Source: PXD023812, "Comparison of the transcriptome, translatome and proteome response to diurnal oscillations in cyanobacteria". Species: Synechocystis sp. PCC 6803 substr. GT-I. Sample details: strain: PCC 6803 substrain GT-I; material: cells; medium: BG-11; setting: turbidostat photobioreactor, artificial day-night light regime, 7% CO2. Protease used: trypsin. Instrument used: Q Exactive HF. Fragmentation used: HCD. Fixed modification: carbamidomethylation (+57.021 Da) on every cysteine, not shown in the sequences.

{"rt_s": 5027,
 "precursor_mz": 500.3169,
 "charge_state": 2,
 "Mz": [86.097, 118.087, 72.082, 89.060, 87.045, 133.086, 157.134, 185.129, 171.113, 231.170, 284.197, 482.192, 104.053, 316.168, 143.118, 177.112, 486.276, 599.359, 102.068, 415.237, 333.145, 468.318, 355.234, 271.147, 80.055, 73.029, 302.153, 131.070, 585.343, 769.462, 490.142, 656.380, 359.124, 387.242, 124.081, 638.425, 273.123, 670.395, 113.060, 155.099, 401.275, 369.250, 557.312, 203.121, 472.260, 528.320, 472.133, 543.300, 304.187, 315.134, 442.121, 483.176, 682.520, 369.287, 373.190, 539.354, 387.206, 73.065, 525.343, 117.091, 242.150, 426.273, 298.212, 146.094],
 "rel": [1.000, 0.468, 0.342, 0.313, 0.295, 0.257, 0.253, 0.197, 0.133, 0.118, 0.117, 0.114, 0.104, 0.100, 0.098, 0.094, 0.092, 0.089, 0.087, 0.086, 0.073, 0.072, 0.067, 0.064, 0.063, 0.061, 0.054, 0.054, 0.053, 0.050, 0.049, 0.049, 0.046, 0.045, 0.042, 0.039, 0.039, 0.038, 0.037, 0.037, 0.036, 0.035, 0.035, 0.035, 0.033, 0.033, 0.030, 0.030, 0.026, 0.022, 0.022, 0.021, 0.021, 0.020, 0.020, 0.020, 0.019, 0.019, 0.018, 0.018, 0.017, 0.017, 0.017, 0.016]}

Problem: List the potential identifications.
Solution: ALMVALLGLV
Confidence: 98%

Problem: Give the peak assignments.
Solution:
72.082	imm(V)
86.097	imm(L/I)
104.053	imm(M)
118.087	y1
143.118	int VA-CO
157.134	a2
171.113	int VA
185.129	b2
231.170	y2
284.197	int VAL
298.212	int ALL
302.153	int MVA
316.168	b3
355.234	int ALLG
387.242	a4
401.275	y4
415.237	b4
486.276	b5
599.359	b6
769.462	b8

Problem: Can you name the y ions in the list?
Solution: y1, y2 and y4.